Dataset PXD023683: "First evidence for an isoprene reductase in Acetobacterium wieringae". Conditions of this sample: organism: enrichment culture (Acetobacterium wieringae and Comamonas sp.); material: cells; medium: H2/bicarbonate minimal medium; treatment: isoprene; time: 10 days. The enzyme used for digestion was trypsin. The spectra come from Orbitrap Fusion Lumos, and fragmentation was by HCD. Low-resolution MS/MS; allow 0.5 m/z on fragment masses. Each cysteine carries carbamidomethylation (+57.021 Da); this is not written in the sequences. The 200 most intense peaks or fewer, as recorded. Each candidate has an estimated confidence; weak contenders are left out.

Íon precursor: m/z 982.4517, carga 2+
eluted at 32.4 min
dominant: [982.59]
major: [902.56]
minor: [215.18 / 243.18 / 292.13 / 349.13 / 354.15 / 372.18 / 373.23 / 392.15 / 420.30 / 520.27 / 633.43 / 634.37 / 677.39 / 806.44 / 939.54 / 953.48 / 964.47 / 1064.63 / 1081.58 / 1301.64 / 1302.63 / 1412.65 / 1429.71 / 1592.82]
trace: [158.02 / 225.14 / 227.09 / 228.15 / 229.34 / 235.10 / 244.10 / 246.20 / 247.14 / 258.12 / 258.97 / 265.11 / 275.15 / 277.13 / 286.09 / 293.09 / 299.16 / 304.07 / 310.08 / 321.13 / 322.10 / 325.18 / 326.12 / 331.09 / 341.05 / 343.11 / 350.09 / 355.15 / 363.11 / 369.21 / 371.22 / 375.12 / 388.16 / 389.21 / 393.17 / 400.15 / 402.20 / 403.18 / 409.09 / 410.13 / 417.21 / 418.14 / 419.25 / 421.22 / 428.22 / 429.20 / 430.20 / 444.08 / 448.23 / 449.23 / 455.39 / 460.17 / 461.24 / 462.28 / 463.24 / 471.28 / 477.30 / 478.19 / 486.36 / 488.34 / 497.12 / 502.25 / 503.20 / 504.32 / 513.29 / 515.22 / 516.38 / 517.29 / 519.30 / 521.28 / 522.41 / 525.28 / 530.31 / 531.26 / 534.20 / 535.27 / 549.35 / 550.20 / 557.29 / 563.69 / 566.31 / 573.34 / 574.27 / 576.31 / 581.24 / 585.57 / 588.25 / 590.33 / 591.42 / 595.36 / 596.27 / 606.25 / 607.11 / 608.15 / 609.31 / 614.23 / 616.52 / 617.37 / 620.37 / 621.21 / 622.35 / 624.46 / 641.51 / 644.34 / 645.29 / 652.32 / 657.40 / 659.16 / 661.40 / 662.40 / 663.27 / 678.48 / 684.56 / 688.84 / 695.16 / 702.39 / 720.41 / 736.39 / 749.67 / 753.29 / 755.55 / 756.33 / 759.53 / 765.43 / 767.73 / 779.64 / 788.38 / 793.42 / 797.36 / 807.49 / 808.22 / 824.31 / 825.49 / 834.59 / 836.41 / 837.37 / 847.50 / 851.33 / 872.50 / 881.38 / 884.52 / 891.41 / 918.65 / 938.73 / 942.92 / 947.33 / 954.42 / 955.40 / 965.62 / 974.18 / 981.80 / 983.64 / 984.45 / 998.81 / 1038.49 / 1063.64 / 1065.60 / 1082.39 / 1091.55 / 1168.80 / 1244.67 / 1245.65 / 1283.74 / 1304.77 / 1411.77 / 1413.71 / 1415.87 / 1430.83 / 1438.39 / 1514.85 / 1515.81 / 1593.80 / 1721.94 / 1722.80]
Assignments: 246.20 is y2 | 420.30 is y4 | 549.35 is y5 | 620.37 is y6 | 677.39 is y7 | 806.44 is y8 | 953.48 is y9 | 1081.58 is y10 | 1244.67 is y11 | 1301.64 is y12 | 1429.71 is y13 | 1592.82 is y14 | 243.18 is b2 | 372.18 is b3 | 535.27 is b4 | 720.41 is b6 | 531.26 is y5-H2O | 1412.65 is y13-NH3 | 225.14 is b2-H2O | 354.15 is b3-H2O | 517.29 is b4-H2O | 645.29 is b5-H2O | 702.39 is b6-H2O | 215.18 is a2 | 355.15 is b3-H2O iso1 | 421.22 is y4 iso1 | 550.20 is y5 iso1 | 678.48 is y7 iso1 | 807.49 is y8 iso1 | 954.42 is y9 iso1 | 1082.39 is y10 iso1 | 1245.65 is y11 iso1 | 1302.63 is y12 iso1 | 1413.71 is y13-NH3 iso1 | 1430.83 is y13 iso1 | 1593.80 is y14 iso1
Top candidate: ELEYQGYQFEGAESSVK
Estimated confidence: near certain, 99%
Mods: none | Elemental formula: C87H126N20O32 | Precursor error: +2.1 ppm | Intensity explained: 27% | Stretches of unproven order: E1-L2, V16-K17